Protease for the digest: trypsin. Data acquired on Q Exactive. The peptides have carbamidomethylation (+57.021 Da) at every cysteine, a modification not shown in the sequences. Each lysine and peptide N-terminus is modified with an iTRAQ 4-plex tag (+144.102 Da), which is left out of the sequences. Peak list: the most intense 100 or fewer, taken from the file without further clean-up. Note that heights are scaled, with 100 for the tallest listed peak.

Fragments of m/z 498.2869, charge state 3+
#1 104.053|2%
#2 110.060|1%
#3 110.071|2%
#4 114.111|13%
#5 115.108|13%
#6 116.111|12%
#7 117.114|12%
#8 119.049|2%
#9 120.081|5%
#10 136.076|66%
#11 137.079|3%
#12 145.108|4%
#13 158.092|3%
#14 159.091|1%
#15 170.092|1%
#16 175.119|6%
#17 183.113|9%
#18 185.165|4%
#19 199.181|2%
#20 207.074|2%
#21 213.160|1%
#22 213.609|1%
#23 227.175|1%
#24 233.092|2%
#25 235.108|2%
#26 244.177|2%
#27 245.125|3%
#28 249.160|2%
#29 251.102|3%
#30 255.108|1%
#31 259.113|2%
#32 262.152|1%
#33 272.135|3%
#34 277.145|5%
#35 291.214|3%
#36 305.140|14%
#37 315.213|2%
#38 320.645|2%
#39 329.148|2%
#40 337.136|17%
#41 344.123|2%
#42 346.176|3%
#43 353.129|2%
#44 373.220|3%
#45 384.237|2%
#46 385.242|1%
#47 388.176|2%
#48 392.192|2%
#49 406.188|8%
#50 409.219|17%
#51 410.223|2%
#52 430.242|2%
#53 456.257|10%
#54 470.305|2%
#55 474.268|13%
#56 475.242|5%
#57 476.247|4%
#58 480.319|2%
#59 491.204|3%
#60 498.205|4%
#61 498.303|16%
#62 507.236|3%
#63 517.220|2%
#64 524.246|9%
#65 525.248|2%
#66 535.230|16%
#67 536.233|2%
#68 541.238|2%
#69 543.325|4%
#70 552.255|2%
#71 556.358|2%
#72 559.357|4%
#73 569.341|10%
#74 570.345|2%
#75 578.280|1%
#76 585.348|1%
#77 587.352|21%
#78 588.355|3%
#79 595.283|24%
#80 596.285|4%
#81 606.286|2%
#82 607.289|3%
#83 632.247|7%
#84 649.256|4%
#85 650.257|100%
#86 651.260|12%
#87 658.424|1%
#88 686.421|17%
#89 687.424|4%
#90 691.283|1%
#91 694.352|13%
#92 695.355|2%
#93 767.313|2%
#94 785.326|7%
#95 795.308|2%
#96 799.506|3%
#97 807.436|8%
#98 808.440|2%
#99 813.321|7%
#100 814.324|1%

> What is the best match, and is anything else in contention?
VETLVLVADFSR (prob. 99%)

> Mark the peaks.
mz,ion
114.111,tag reporter
115.108,tag reporter
116.111,tag reporter
117.114,tag reporter
120.081,Imm-F
145.108,intact tag
158.092,y1-17
175.119,y1
244.177,b1
245.125,y2-17
262.152,y2
373.220,b2
392.192,y3-17
409.219,y3
410.223,y3 M+1
456.257,b3-18
474.268,b3
524.246,y4
525.248,y4 M+1
559.357,a4
569.341,b4-18
570.345,b4-18 M+1
587.352,b4
588.355,b4 M+1
595.283,y5
596.285,y5 M+1
658.424,a5
686.421,b5
687.424,b5 M+1
694.352,y6
695.355,y6 M+1
799.506,b6
807.436,y7
808.440,y7 M+1